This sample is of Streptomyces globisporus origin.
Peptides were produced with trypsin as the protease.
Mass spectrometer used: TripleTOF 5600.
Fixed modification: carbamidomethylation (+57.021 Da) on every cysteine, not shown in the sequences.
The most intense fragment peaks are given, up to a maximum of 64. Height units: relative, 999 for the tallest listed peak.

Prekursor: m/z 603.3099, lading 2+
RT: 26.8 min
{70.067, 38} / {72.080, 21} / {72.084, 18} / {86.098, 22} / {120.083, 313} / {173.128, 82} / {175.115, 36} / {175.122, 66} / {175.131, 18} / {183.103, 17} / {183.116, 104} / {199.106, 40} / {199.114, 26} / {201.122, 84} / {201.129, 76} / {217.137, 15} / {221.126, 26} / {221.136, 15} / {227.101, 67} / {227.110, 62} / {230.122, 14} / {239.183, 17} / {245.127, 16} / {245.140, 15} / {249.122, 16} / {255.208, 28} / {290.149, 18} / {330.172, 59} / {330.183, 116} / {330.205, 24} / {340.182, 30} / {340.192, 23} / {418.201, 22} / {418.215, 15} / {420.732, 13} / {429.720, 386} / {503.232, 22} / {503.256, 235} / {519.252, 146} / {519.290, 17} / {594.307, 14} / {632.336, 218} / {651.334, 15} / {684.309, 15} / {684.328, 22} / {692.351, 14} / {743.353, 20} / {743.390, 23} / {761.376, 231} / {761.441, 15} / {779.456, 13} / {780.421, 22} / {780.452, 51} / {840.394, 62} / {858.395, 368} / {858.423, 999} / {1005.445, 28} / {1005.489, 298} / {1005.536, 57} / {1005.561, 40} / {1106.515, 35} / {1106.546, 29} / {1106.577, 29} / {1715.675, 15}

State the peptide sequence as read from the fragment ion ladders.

Precursor at m/z 603.3099 and 2+, hence neutral mass 1204.605 Da.

y series, read from the C-terminus, starting from water plus a proton (19.018):
y1 175.122: +156.104 = R
y2 290.149: +115.027 = D
y3 418.201: +128.052 = Q
y4 519.252: +101.051 = T
y5 632.336: +113.084 = L/I
y6 761.376: +129.040 = E
y7 858.423: +97.047 = P
y8 1005.489: +147.066 = F
y9 1106.546: +101.057 = T
Subtract the last y ion from the whole peptide (MH+): 99.07 = V

Matched peptide: VTFPELTQDR. Calculated mass: 1204.609 Da. These steps cannot tell L from I.

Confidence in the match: very high
Peak labels: 858.423: y7; 429.720: y7++; 120.083: imm F; 1005.489: y8; 503.256: y8++; 761.376: y6; 632.336: y5; 519.252: y4; 330.183: b3-H2O; 183.116: b2-H2O; 201.122: b2; 173.128: a2; 227.101: internal PE; 175.122: y1; 199.106: internal PE-CO; 70.067: imm P; 1106.546: y9; 221.126: internal TF-CO; 86.098: imm L/I; 418.201: y3; 72.080: imm V; 290.149: y2; 245.127: internal FP; 249.122: internal TF; 594.307: p-H2O++